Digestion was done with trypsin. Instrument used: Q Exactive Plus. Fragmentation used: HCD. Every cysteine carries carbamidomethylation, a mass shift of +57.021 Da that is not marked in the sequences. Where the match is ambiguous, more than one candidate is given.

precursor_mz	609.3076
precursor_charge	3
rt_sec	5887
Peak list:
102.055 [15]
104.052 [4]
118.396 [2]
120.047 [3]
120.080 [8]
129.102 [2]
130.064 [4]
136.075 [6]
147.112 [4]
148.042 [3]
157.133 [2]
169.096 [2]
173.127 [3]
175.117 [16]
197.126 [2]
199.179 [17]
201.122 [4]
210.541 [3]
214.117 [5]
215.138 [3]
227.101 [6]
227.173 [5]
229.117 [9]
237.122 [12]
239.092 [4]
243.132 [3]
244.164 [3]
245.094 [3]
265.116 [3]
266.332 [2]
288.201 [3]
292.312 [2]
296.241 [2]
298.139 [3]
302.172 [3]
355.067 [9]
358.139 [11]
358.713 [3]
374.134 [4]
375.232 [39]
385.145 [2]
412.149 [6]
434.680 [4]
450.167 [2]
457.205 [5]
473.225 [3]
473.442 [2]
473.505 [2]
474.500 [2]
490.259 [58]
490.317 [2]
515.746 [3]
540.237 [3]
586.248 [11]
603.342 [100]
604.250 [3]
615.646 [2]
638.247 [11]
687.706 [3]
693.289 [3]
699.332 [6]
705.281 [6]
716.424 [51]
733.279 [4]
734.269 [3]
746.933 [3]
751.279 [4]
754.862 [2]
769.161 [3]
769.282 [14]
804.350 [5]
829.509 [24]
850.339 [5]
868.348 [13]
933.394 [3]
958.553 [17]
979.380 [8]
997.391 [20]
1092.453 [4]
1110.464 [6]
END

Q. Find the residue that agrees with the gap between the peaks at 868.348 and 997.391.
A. A gap of 129.043 fits glutamate (E), residue mass 129.043.

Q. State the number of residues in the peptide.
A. Peptide length = 15 residues.

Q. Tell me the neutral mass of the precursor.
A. 1824.901 Da. Working: subtract the proton mass 1.00728 from the m/z, then multiply by 3.

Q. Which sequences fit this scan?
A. TYM(+15.99)PEMVELLIDSIR
Posterior probability: 0.98

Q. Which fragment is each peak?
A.
102.055,imm E
104.052,imm M
136.075,imm Y
173.127,SI-CO internal
175.117,y1
199.179,LL-CO internal
201.122,SI internal
215.138,EL-CO internal
227.101,PE internal
227.173,LL internal
229.117,VE internal
237.122,a2
243.132,EL internal
245.094,M(+15.99)P internal
265.116,b2
288.201,y2
302.172,y5++
358.139,PEM internal
358.713,y6++
374.134,M(+15.99)PE internal
375.232,y3
412.149,b3
457.205,PEMV internal
473.225,y4-NH3
490.259,y4
586.248,PEMVE internal
603.342,y5
638.247,b5
699.332,PEMVEL internal
705.281,b6-CH4SO
716.424,y6
751.279,b6-H2O
769.282,b6
804.350,b7-CH4SO
829.509,y7
850.339,b7-H2O
868.348,b7
933.394,b8-CH4SO
958.553,y8
979.380,b8-H2O
997.391,b8
1092.453,b9-H2O
1110.464,b9

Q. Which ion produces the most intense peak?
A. m/z 603.342 is identified as y5, representing the last 5 residues (IDSIR), charge 1+.

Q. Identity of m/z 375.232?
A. The identity of the m/z 375.232 peak is y3: the last 3 residues (SIR), charge 1+.

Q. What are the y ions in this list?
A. y1, y2, y3, y4, y5, y6, y7 and y8.